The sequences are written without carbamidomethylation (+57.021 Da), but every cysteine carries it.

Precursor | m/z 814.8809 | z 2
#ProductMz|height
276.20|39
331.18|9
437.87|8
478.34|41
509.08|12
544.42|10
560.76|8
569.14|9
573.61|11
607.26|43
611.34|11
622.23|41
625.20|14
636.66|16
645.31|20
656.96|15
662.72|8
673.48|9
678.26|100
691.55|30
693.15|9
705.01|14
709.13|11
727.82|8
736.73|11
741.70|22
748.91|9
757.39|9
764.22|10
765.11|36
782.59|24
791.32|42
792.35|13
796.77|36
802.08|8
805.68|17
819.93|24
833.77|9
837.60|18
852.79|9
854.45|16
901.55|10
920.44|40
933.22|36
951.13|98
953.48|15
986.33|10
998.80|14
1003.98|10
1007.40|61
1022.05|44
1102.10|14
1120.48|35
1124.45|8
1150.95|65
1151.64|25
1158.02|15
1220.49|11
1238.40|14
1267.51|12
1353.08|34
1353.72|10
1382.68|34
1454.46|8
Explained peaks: 276.20 is y2, 478.34 is y4, 509.08 is b4, 560.76 is y10^2, 607.26 is y5, 622.23 is b5, 678.26 is y6, 709.13 is b6, 765.11 is y13^2, 791.32 is y7, 792.35 is y7 M+1, 805.68 is precursor-18^2, 920.44 is y8, 1007.40 is y9, 1120.48 is y10, 1220.49 is b11-18, 1238.40 is b11, 1267.51 is y11, 1382.68 is y12, 1454.46 is b13
Putative peptide: VFDM[Oxidation]LSEIAESDTR (confidence 99%)
Formula: C68H109N17O27S | Theoretical neutral mass: 1627.7400 Da | Mass error: +4.5 ppm | Backbone bonds with an ion: 13 of 13 | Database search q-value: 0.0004

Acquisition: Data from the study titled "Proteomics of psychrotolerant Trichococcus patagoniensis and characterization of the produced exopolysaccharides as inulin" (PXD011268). The sample was obtained from Trichococcus patagoniensis. The sample: strain: DSM 18806T; material: cells; treatment: growth at 30 °C; extract: French press lysate, in-gel tryptic digest; fraction: gel slice c. Protease for the digest: trypsin. The measurements used LTQ Orbitrap as the mass spectrometer and CID for fragmentation. MS2 resolution: low (0.5 m/z tolerance).